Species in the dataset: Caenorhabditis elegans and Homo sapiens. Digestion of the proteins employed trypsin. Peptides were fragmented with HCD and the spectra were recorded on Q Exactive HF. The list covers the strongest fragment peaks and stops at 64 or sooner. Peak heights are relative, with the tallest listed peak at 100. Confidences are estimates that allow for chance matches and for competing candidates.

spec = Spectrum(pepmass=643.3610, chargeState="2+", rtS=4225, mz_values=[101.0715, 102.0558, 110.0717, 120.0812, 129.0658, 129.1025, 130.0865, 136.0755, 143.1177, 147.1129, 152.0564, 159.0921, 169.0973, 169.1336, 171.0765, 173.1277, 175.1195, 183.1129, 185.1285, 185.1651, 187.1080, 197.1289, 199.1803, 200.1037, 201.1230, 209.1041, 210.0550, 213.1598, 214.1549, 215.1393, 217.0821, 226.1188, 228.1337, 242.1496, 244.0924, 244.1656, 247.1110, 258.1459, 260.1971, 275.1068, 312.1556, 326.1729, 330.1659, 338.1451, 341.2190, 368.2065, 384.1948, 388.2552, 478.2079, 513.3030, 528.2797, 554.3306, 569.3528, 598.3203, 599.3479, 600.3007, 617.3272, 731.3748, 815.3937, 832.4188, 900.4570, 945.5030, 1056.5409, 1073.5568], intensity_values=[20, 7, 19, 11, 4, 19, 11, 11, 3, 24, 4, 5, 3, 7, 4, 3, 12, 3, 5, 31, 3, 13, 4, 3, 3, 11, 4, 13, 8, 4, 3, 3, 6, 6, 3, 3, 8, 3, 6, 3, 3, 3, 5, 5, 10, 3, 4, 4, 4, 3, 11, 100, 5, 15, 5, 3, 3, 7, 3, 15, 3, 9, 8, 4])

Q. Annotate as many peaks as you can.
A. 147.11: y1, 260.20: y2, 388.26: y3, 617.33: y5, 731.37: y6, 832.42: y7, 945.50: y8, 1073.56: y9, 213.16: b2, 341.22: b3, 129.10: y1-H2O, 130.09: y1-NH3, 600.30: y5-NH3, 815.39: y7-NH3, 1056.54: y9-NH3, 528.28: y9-H2O 2+, 185.17: a2, 101.07: Imm-Q

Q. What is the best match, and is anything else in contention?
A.
1) LVQLTNNDQLK (very high, 99%)

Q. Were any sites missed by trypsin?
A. None were missed.